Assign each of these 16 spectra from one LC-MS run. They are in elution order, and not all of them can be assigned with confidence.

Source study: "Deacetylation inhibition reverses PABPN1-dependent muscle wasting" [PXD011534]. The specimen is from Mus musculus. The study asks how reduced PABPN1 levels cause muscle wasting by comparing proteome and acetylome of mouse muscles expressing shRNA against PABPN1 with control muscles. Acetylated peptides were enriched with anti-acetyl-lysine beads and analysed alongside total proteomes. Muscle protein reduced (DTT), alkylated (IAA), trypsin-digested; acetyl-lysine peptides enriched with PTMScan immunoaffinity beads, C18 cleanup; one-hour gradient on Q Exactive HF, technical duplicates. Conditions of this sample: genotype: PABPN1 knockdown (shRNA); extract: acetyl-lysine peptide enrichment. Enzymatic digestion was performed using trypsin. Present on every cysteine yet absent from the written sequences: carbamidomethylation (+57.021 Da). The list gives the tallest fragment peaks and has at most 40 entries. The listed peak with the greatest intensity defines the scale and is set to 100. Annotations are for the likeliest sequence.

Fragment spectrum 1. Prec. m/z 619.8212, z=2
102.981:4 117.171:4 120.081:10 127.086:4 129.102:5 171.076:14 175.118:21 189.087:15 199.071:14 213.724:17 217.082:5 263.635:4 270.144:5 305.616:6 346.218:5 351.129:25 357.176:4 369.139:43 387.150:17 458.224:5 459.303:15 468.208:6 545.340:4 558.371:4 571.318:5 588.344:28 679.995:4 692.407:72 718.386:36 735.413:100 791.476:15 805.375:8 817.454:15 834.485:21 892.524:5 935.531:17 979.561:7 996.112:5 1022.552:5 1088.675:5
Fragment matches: 175.118 y1 +R, 346.218 y2 +K[+43.0058], 935.531 y8, 1022.552 y9 +S, 217.082 b2 +SE, 199.071 b2-H2O, 189.087 a2
Sequences that fit:
1) SESKSSISSK[+43.0058]R - about even, 40%

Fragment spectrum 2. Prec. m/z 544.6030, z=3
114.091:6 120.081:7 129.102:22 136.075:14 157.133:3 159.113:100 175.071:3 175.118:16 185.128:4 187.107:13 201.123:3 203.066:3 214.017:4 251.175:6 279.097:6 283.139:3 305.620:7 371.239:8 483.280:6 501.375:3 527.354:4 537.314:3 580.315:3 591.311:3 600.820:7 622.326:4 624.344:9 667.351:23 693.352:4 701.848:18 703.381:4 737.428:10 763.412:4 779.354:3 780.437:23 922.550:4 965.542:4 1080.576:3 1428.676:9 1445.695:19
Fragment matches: 175.118 y1 +R, 580.315 y4 +SFK[+43.0058], 667.351 y5 +S, 780.437 y6 +L, 965.542 y8 +GK, 483.280 y8^2, 1080.576 y9 +D, 622.326 y10^2 +Y, 1445.695 y12 +SD, 187.107 b2 +SV, 763.412 y6-NH3, 1428.676 y12-NH3, 159.113 a2, 175.071 int(SS), 201.123 int(LS), 203.066 int(SD), 279.097 int(DY), 120.081 imm(F), 136.075 imm(Y)
Sequences that fit:
1) SVSDYDGKLSSFK[+43.0058]R - about even, 45%
2) SVSDYDGK[+43.0058]LSSFKR - about even, 40%
The doubt is over which residue is modified.
Protein: Protein disulfide-isomerase (P4hb, P09103) | Protein positions: 266-279

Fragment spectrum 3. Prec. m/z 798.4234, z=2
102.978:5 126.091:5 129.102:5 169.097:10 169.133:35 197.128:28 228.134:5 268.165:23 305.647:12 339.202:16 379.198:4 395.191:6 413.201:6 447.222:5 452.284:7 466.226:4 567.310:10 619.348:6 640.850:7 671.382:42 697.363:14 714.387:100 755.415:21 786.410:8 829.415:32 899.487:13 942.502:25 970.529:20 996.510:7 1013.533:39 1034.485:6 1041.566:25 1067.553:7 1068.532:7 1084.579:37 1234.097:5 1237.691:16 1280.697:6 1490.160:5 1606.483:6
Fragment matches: 714.387 y6, 829.415 y7 +D, 942.502 y8 +L, 1013.533 y9 +A, 1084.579 y10 +A, 1280.697 y12 +PV, 640.850 y12^2, 413.201 b4, 697.363 y6-NH3, 996.510 y9-NH3, 1067.553 y10-NH3, 169.097 b2-H2O, 395.191 b4-H2O, 169.133 int(PV-CO), 197.128 int(PV), 268.165 int(PVA), 339.202 int(PVAA), 452.284 int(PVAAL), 567.310 int(PVAALD)
Sequences that fit:
1) VSEPVAALDPAEK[+43.0058]AR - highly likely, 90%
Protein: Myomesin-1 (Myom1, Q62234) | Protein positions: 578-592 | Stretches of unproven order: V1-E3, P10-R15

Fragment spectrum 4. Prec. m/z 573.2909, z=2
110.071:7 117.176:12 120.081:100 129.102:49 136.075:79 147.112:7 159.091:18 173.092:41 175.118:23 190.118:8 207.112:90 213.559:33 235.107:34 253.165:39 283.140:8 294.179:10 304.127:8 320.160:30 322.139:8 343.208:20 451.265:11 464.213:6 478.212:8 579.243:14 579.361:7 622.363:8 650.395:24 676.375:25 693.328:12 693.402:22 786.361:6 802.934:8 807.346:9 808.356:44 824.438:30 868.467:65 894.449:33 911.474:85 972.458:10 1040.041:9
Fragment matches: 175.118 y1 +R, 451.265 y3 +YL, 622.363 y4 +K[+43.0058], 693.402 y5 +A, 824.438 y6 +M, 911.474 y7 +S, 235.107 b2 +AY, 322.139 b3 +S, 676.375 y5-NH3, 894.449 y7-NH3, 304.127 b3-H2O, 207.112 a2, 136.075 imm(Y)
Sequences that fit:
1) AYSMAK[+43.0058]YLR - highly likely, 90%
Protein: Profilin-2 (Pfn2, Q9JJV2) | Protein positions: 128-136 | Stretches of unproven order: A1-Y2, Y7-L8

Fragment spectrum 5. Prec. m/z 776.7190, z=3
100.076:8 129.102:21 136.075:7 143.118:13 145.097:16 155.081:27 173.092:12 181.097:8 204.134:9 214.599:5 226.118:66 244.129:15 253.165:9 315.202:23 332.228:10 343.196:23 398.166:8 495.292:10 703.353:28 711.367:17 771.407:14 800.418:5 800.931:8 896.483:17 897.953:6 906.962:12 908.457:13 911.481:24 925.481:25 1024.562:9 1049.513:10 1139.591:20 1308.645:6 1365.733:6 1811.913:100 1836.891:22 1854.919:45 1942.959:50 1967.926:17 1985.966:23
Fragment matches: 204.134 y2 +GK, 332.228 y3 +K, 495.292 y4 +Y, 711.367 y6 +SE, 911.481 y8 +SL, 1024.562 y9 +I, 1139.591 y10 +D, 1854.919 y16, 173.092 b2 +AT, 244.129 b3 +A, 343.196 b4 +V, 129.102 y1-H2O, 315.202 y3-NH3, 1836.891 y16-H2O, 1967.926 y17-H2O, 155.081 b2-H2O, 226.118 b3-H2O, 145.097 a2, 136.075 imm(Y), 143.118 imm(K(ac))
Sequences that fit:
1) ATAVMPDGQ[+0.9840]FK[+42.0106]DISLSEYKGK - more likely than not, 70%
2) ATAVMPDGQFK[+42.0106]DISLSEYKGK at M+1 - less likely, 15%
The 1 Da shift has two readings: isotope or deamidation.
Protein: Peroxiredoxin-1 (Prdx1, P35700) | Protein positions: 17-37

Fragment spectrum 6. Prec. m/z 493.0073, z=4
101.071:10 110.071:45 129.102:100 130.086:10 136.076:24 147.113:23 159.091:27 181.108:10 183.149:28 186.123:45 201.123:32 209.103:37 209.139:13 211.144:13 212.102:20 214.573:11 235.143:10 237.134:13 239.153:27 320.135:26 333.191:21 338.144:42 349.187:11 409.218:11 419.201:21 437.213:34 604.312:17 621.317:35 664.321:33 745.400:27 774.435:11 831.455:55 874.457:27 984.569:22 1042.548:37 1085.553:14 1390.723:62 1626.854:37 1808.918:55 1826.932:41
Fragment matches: no assignments
Sequences that fit: not identified

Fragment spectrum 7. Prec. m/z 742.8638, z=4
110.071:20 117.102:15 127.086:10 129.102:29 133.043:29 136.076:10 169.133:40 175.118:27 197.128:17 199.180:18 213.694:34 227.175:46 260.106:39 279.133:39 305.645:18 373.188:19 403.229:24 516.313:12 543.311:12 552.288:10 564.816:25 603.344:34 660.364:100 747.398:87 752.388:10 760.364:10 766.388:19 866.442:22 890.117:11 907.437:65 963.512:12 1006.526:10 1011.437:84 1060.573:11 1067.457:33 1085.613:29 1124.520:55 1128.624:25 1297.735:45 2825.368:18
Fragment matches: 175.118 y1 +R, 403.229 y3 +VE, 516.313 y4 +L, 603.344 y5 +S, 660.364 y6 +G, 747.398 y7 +S, 1067.457 y9 +CC, 260.106 b2 +VC, 373.188 b3 +L, 963.512 b8-H2O, 169.133 int(PV-CO), 197.128 int(PV), 199.180 int(LL-CO), 227.175 int(LL), 110.071 imm(H), 133.043 imm(C(cam))
Sequences that fit:
1) VCLLHEKTPVSEHVTK[+42.0106]CCSGSLVER at M+1 - more likely than not, 80%
2) VCLLHEK[+42.0106]TPVSEHVTKCCSGSLVER at M+1 - less likely, 10%
The doubt is over which residue is modified.
Protein: Albumin (Alb, P07724) | Protein positions: 484-508

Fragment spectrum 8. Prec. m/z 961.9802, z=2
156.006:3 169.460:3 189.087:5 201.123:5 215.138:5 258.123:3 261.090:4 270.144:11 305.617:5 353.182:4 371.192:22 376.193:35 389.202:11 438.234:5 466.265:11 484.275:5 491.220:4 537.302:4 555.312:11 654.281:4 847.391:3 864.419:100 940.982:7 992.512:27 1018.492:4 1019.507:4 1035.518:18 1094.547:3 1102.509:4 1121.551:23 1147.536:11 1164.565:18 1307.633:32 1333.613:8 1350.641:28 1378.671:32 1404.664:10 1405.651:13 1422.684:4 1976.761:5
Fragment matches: 376.193 y4, 491.220 y5 +D, 654.281 y6 +Y, 864.419 y8 +PL, 1035.518 y9 +K[+43.0058], 1164.565 y10 +E, 1350.641 y11 +W, 189.087 b2 +ST, 389.202 b4 +VT, 847.391 y8-NH3, 1018.492 y9-NH3, 1147.536 y10-NH3, 1333.613 y11-NH3, 270.144 b3-H2O, 371.192 b4-H2O, 484.275 b5-H2O, 555.312 b6-H2O, 201.123 int(TV), 215.138 int(TL), 258.123 int(AW)
Sequences that fit:
1) STVTLAWEK[+43.0058]PLYDGGSR - highly likely, 90%
Protein: Titin (Ttn, A2ASS6) | Protein positions: 31438-31454 | Stretches of unproven order: S1-T2, V3-T4, L5-A6, P10-L11, G14-R17

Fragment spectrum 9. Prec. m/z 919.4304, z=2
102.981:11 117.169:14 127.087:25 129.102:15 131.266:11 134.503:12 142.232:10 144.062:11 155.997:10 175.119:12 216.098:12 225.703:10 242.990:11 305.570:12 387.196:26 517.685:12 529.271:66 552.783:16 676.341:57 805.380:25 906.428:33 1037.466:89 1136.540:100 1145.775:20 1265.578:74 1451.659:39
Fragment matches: 175.119 y1 +R, 529.271 y4 +PQE, 676.341 y5 +F, 805.380 y6 +E, 906.428 y7 +T, 1037.466 y8 +M, 1136.540 y9 +V, 1265.578 y10 +E, 1451.659 y11 +W, 216.098 b2 +TN
Sequences that fit:
1) TNK[+42.0106]WEVMTEFPQER at M+1 - almost certain, 99%
Protein: Kelch-like protein 41 (Klhl41, A2AUC9) | Protein positions: 519-532 | Stretches of unproven order: T1-N2, P11-E13

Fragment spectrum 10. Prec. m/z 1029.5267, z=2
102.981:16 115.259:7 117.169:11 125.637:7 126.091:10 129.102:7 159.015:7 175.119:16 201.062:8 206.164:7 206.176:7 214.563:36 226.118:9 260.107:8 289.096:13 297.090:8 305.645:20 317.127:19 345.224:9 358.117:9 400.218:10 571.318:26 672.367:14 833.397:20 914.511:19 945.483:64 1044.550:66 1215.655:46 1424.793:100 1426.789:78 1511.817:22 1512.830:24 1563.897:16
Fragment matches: 175.119 y1 +R, 345.224 y3 +GI, 571.318 y5 +PE, 672.367 y6 +T, 945.483 y8 +LC, 1044.550 y9 +V, 1424.793 y12 +PLK[+42.0106], 1511.817 y13 +S, 260.107 b2 +VC, 317.127 b3 +G, 289.096 int(CGA), 126.091 imm(K(ac)-NH3), 1512.830 y13 iso1
Sequences that fit:
1) VCGASASPLK[+42.0106]VLCTPEGIR at M+1 - almost certain, 99%
Protein: Myomesin 2 (Myom2, Q14BI5) | Protein positions: 1230-1248 | Stretches of unproven order: V1-C2, A4-A6, P8-K10, L12-C13, P15-E16, G17-I18

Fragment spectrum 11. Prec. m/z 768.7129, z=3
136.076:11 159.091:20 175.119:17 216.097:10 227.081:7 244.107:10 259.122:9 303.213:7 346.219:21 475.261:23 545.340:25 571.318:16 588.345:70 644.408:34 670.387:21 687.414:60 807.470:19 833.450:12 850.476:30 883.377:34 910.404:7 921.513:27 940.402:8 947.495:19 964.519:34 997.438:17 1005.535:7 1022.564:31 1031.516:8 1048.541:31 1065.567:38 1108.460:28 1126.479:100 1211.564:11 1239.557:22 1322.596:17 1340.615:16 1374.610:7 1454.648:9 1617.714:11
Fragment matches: 175.119 y1 +R, 346.219 y2 +K[+43.0058], 475.261 y3 +E, 588.345 y4 +L, 687.414 y5 +V, 850.476 y6 +Y, 964.519 y7 +N, 1065.567 y8 +T, 244.107 b2 +WG, 910.404 b9, 997.438 b10 +S, 1126.479 b11 +E, 1239.557 b12 +I, 1340.615 b13 +T, 1454.648 b14 +N, 1617.714 b15 +Y, 571.318 y4-NH3, 670.387 y5-NH3, 833.450 y6-NH3, 947.495 y7-NH3, 1048.541 y8-NH3, 1108.460 b11-H2O, 1322.596 b13-H2O, 1211.564 a12, 216.097 int(TN), 136.076 imm(Y), 159.091 imm(W)
Sequences that fit:
1) WGPPKDDGGSEITNYVLEK[+43.0058]R - highly likely, 90%
Protein: Titin (Ttn, A2ASS6) | Protein positions: 21886-21905 | Stretches of unproven order: W1-G2, P3-G9

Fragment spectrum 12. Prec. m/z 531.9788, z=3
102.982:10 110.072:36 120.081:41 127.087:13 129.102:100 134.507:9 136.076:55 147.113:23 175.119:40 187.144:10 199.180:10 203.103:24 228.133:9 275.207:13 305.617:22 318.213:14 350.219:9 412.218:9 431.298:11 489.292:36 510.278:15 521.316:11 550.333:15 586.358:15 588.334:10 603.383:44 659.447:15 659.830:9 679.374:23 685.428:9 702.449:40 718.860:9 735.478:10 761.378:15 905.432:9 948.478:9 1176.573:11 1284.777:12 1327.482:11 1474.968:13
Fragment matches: 147.113 y1 +K, 318.213 y2 +K[+43.0058], 431.298 y3 +L, 603.383 y5 +AT, 702.449 y6 +V, 129.102 y1-H2O, 586.358 y5-NH3, 685.428 y6-NH3, 761.378 b7-H2O, 136.076 imm(Y)
Sequences that fit:
1) YSVQTSLIVATLK[+43.0058]K - about even, 40%

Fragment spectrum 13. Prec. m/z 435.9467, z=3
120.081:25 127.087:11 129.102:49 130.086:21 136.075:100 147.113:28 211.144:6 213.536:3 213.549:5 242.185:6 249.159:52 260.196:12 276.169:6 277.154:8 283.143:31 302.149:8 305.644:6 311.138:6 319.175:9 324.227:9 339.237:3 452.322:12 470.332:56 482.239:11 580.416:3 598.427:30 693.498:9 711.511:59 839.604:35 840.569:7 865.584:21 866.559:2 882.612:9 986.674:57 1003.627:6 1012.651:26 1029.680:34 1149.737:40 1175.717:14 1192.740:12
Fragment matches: 147.113 y1 +K, 260.196 y2 +L, 470.332 y4 +PL, 598.427 y5 +K, 711.511 y6 +I, 882.612 y7 +K[+43.0058], 1029.680 y8 +F, 1192.740 y9 +Y, 277.154 b2 +LY, 129.102 y1-H2O, 130.086 y1-NH3, 242.185 y2-H2O, 452.322 y4-H2O, 865.584 y7-NH3, 1012.651 y8-NH3, 1175.717 y9-NH3, 249.159 a2, 211.144 int(PL), 283.143 int(YF-CO), 311.138 int(YF), 319.175 int(FK[+43.0058]), 324.227 int(PLL), 339.237 int(IKP), 482.239 int(YFK[+43.0058]), 120.081 imm(F), 136.075 imm(Y)
Sequences that fit:
1) LYFK[+43.0058]IKPLLK - highly likely, 85%
Stretches of unproven order: P7-L8

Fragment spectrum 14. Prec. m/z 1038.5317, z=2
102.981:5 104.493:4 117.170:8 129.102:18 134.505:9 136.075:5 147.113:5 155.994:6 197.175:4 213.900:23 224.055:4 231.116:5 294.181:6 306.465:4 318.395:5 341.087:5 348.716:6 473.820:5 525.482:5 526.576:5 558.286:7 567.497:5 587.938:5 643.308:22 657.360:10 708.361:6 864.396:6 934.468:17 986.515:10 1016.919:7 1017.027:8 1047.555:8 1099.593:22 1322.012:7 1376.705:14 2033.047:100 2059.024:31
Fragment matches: 147.113 y1 +K, 294.181 y2 +F, 643.308 y5 +SDF, 558.286 b5, 657.360 b6 +V, 986.515 b9 +SEL, 1099.593 b10 +I, 129.102 y1-H2O, 136.075 imm(Y)
Sequences that fit:
1) KTQEAVSELIYK[+42.0106]SDFFK at M+1 - more likely than not, 70%
2) K[+42.0106]TQEAVSELIYKSDFFK at M+1 - less likely, 20%
The doubt is over which residue is modified.
Protein: Nebulin (Neb, A0A571BF58) | Protein positions: 5770-5786

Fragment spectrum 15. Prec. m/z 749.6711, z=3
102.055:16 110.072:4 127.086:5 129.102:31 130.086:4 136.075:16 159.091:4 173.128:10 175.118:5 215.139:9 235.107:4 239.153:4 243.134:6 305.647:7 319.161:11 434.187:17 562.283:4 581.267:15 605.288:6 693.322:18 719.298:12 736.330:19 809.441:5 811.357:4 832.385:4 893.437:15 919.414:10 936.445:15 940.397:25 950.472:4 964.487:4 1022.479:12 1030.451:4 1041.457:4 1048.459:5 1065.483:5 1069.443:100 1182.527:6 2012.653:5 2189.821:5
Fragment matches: 319.161 y3 +GDK, 434.187 y4 +D, 605.288 y5 +K[+43.0058], 736.330 y6 +M, 936.445 y8 +SL, 1065.483 y9 +E, 581.267 b6, 811.357 b8 +TE, 940.397 b9 +E, 1069.443 b10 +E, 1182.527 b11 +I, 129.102 y1-H2O, 130.086 y1-NH3, 719.298 y6-NH3, 832.385 y7-NH3, 919.414 y8-NH3, 1048.459 y9-NH3, 215.139 int(EI-CO), 243.134 int(EI), 102.055 imm(E), 110.072 imm(H)
Sequences that fit:
1) ASGEHVTEEEIESLMK[+43.0058]DGDK - highly likely, 90%
Protein: Troponin C, skeletal muscle (Tnnc2, P20801) | Protein positions: 122-141 | Stretches of unproven order: A1-V6, T7-E8, S13-L14, G18-K20

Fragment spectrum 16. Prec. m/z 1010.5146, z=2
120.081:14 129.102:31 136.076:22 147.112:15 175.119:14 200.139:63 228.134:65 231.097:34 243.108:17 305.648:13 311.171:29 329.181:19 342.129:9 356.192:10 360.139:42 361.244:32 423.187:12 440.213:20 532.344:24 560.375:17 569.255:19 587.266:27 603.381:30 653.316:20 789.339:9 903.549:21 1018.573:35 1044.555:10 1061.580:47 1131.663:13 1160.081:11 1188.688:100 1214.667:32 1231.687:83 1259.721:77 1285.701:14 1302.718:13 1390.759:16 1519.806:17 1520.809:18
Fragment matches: 147.112 y1 +K, 361.244 y3 +LT, 532.344 y4 +K[+43.0058], 603.381 y5 +A, 1061.580 y9, 1231.687 y11 +GL, 1302.718 y12 +A, 228.134 b2 +NL, 329.181 b3 +T, 587.266 b5 +EE, 789.339 b7 +MA, 129.102 y1-H2O, 1044.555 y9-NH3, 1214.667 y11-NH3, 1285.701 y12-NH3, 311.171 b3-H2O, 440.213 b4-H2O, 569.255 b5-H2O, 200.139 a2, 231.097 int(TE), 342.129 int(TEE-H2O), 360.139 int(TEE)
Sequences that fit:
1) NLTEEMAGLDETIAK[+43.0058]LTK - highly likely, 85%
Stretches of unproven order: N1-L2, G8-L9, D10-I13, L16-T17